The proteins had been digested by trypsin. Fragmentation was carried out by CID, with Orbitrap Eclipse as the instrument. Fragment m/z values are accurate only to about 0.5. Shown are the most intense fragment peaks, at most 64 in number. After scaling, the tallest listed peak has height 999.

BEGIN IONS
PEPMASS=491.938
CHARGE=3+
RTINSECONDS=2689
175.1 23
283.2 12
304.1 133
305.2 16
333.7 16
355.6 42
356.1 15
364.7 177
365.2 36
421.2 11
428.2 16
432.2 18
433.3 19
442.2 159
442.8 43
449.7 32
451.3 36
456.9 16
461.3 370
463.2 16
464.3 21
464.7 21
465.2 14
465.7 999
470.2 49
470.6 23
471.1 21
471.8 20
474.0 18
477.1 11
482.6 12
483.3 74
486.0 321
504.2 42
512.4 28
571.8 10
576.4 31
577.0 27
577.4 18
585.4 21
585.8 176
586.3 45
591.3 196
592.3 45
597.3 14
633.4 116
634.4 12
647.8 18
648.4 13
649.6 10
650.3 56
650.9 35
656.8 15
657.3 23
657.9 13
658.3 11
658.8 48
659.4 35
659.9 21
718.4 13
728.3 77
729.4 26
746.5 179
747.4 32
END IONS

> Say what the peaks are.
175.1  y1+
304.1  y2+
364.7  y6++
442.2  b6++
449.7  y8++
504.2  y4+
576.4  b3+
585.8  b9++
591.3  y5+
592.3  y5+ M+1
633.4  b4+
634.4  b4+ M+1
650.3  b10++
728.3  y6+
729.4  y6+ M+1
746.5  b5+
747.4  b5+ M+1

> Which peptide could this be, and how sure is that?
1. (+304.21)-SALGIHSAEER (prob. 0.99)

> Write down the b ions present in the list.
b3, b4, b5, b6, b9 and b10.

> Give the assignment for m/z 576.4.
The signal at m/z 576.4 corresponds to b3+, namely the first 3 residues (SAL), charge 1+.

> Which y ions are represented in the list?
y1, y2, y4, y5, y6 and y8.

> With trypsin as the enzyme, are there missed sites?
The peptide contains none.